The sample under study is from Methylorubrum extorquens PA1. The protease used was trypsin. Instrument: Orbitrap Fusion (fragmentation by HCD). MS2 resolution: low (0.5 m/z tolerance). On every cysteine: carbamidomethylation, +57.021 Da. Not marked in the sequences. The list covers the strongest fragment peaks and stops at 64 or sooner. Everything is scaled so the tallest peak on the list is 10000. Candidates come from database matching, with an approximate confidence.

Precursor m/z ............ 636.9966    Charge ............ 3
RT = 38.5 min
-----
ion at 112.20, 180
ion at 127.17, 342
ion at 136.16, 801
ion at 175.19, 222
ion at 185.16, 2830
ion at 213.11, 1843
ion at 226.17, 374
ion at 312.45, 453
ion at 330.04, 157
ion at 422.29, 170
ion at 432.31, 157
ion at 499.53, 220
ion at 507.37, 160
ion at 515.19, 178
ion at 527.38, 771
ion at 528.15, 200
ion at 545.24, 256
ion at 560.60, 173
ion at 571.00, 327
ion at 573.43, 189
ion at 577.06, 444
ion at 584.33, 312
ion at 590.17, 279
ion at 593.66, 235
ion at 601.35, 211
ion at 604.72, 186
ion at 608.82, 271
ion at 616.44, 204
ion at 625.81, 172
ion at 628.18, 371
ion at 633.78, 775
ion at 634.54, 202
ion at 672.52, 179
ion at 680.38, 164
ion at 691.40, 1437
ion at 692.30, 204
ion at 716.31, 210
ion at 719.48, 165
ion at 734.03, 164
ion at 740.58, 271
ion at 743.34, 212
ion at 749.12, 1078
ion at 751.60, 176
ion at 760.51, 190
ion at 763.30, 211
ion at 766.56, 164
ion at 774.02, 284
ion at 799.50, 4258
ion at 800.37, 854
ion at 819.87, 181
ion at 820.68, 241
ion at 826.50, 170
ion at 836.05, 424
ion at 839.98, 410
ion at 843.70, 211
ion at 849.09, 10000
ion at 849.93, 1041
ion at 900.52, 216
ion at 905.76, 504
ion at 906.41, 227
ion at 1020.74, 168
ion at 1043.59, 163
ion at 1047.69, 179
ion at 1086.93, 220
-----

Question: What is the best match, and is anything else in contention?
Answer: VIVTDDNPRNEEPAAIR (near certain)

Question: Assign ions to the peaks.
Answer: 175.19 is y1; 185.16 is a2; 213.11 is b2; 312.45 is b3; 527.38 is y5; 577.06 is y10++; 633.78 is y11++; 691.40 is y12++; 749.12 is y13++; 799.50 is y14++; 839.98 is y15-H2O++; 849.09 is y15++; 905.76 is y16++

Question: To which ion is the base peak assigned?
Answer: The ion y15++ gives the peak at m/z 849.09; it corresponds to the last 15 residues (VTDDNPRNEEPAAIR), charge 2+.

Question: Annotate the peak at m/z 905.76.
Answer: m/z 905.76: y16++, the last 16 residues (IVTDDNPRNEEPAAIR), charge 2+.

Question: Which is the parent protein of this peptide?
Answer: UDP-N-acetylmuramoyl-L-alanyl-D-glutamate--2,6-diaminopimelate ligase (murE, A0AAX3WGY6), residues 412 to 428.